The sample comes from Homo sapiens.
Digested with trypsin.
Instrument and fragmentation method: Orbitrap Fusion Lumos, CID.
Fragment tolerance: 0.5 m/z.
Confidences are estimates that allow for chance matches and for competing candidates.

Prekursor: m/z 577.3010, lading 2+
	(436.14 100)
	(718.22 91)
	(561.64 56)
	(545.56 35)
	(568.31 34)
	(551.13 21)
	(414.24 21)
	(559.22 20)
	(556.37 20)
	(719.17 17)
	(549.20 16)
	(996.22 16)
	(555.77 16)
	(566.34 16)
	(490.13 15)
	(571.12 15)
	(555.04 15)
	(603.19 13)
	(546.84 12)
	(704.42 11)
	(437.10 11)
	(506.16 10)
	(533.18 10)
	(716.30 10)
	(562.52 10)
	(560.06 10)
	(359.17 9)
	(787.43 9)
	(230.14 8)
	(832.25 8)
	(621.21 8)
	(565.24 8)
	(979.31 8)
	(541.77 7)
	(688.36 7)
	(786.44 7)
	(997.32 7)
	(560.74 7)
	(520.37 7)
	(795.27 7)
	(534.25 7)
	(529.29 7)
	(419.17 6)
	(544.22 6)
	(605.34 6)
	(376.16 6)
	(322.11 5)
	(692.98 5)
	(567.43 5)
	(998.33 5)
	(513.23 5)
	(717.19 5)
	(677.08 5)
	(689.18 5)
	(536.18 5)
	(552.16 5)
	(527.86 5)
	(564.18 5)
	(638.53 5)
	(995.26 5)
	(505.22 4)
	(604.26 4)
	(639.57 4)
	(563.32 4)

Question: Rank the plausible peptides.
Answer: [TMT6plex]-IM[Oxidation]LDNM[Oxidation]R 98%

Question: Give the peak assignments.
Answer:
* 436.14 = y3
* 718.22 = b4
* 568.31 = precursor-H2O++
* 551.13 = y4
* 719.17 = b4 isotope
* 490.13 = b2
* 603.19 = b3
* 437.10 = y3 isotope
* 832.25 = b5
* 979.31 = b6
* 322.11 = y2
* 552.16 = y4 isotope
* 604.26 = b3 isotope